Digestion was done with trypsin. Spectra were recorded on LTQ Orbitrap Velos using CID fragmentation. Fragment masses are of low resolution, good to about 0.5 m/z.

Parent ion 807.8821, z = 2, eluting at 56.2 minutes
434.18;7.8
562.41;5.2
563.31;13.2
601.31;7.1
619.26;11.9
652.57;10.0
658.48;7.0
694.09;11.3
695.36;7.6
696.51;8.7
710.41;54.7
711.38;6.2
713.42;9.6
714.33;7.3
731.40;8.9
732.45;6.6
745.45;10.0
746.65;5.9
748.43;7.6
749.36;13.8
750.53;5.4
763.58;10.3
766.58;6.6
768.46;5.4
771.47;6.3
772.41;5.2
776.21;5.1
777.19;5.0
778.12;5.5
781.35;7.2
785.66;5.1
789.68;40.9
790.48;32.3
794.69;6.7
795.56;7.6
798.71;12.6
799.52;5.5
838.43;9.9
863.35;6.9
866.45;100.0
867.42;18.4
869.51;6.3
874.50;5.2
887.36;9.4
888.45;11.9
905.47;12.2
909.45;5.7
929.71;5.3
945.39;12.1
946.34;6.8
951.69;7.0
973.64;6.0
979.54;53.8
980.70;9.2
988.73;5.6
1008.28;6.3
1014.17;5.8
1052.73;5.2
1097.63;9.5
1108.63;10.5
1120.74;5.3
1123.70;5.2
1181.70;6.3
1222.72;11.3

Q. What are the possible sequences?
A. FGSTNEIGVFEMGAR
Probability: 0.99

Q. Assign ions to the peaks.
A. 866.45: y8+; 710.41: y6+; 979.54: y9+; 867.42: y8+ isotope; 749.36: b7+; 563.31: y5+; 905.47: b9+; 619.26: b6-NH3+; 888.45: b9-NH3+; 1222.72: y11+; 1108.63: y10+; 980.70: y9+ isotope; 731.40: b7-H2O+; 434.18: y4+; 1181.70: b11+; 711.38: y6+ isotope; 750.53: b7+ isotope